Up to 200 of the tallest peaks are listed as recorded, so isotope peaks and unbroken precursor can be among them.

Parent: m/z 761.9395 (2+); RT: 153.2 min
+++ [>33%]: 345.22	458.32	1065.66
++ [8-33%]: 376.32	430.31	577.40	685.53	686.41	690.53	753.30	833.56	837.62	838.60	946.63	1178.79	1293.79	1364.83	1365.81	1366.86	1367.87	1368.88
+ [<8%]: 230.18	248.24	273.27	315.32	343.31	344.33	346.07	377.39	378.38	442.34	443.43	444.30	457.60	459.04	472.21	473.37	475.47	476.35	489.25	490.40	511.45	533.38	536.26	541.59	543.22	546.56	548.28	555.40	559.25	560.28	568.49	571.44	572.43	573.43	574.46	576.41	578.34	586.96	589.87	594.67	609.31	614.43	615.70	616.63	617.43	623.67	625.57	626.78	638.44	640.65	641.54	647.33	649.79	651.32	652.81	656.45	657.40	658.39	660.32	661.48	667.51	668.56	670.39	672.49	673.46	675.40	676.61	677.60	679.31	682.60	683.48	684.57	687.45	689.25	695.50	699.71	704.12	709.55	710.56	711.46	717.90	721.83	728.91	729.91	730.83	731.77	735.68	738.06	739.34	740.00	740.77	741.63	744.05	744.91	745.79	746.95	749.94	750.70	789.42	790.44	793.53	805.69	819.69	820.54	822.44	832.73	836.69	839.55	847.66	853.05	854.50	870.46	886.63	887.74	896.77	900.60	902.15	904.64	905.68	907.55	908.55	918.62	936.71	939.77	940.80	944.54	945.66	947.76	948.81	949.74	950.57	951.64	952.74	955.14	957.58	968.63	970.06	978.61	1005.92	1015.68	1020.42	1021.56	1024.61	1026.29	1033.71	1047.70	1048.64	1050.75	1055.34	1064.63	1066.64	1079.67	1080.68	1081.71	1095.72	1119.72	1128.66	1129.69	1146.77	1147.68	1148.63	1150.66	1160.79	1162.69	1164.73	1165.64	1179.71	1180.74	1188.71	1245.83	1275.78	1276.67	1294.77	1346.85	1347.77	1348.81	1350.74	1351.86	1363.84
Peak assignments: y1 376.32 | y2 490.40 | y3 577.40 | y4 690.53 | y5 837.62 | y6 968.63 | y7 1065.66 | y7^2 533.38 | y8 1178.79 | y8^2 589.87 | b1 345.22 | b2 458.32 | b3 555.40 | b4 686.41 | b5 833.56 | b6 946.63 | b7 1033.71 | b8 1147.68 | y6-18 950.57 | y6-17 951.64 | y7-18 1047.70 | y7-17 1048.64 | b8-18 1129.69 | a2 430.31 | a6 918.62 | p-18^2 753.30 | y1 13C 377.39 | y3 13C 578.34 | b4 13C 687.45 | y5 13C 838.60 | b6 13C 947.76 | y6-17 13C 952.74 | y7 13C 1066.64 | b8 13C 1148.63 | y8 13C 1179.71
Top candidate: (+229.16)-DLPMFLSNK(+229.16) (prob. 99%)
Modified residues: a TMT 6/10/11-plex tag on the N-terminus and a TMT 6/10/11-plex tag on K9
Chemical formula: C64[13C]8H117N13[15N]2O18S
Calculated mass: 1521.8631 Da
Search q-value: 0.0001
Source protein: Sperm-associated antigen 1 (SPAG1, Q07617)
Protein's organism: Homo sapiens
Observed mass: 1521.864 Da

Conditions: Sample species: Homo sapiens. Sample details: run type: fraction series; strain: Jurkat; material: cells; health: T-cell acute lymphoblastic leukemia cell line; time: 4 hours; tmt channels: vehicle (DMSO) x3, ALV1 1 µM, ALV2 1 µM; fraction: 10. Peptides were generated by digestion with trypsin. Mass spectrometer Orbitrap Fusion Lumos, fragmentation CID. Fragment m/z values are accurate only to about 0.5.